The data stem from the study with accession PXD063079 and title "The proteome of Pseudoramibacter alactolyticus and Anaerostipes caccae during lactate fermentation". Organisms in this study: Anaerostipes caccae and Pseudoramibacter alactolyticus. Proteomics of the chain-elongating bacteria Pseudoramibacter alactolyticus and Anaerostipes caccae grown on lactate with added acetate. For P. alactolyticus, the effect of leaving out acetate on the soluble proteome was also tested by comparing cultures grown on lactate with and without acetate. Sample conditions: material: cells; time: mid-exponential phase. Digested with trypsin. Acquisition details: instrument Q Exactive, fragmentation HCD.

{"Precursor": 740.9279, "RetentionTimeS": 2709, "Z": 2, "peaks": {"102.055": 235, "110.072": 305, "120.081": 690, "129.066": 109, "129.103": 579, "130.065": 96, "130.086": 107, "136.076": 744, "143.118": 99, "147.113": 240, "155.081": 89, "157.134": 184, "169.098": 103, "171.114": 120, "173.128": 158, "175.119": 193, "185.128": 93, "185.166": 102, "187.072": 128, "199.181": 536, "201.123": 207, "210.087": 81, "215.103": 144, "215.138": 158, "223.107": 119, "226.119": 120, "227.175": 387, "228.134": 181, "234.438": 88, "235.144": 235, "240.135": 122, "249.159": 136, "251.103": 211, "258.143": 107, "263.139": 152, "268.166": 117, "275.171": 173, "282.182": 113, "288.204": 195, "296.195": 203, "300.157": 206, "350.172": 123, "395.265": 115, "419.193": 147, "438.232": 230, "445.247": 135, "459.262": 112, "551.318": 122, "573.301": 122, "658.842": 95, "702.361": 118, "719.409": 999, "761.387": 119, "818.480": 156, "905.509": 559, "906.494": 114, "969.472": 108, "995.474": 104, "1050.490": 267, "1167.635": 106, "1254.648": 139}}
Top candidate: LLSYVSVPALYQK [high, 99%]
Formula: C71H113N15O19 | Calculated mass: 1479.8337 Da | Precursor mass error: +5.1 ppm | From protein: Aminotransferase (ANACAC_00060, B0M933) | Position in protein: 280-292 | Organism: Anaerostipes caccae
Assignments: {"129.103": "y(1)-H2O", "130.086": "y(1)-NH3", "136.076": "Imm-Y", "147.113": "y(1)", "199.181": "a(2)", "227.175": "b(2)", "258.143": "y(2)-NH3", "268.166": "internal-VPA", "275.171": "y(2)", "282.182": "internal-PAL", "296.195": "b(3)-H2O", "350.172": "internal-SYV", "438.232": "y(3)", "445.247": "internal-PALY", "459.262": "b(4)-H2O", "551.318": "y(4)", "573.301": "internal-PALYQ", "719.409": "y(6)", "818.480": "y(7)", "905.509": "y(8)", "1167.635": "y(10)"}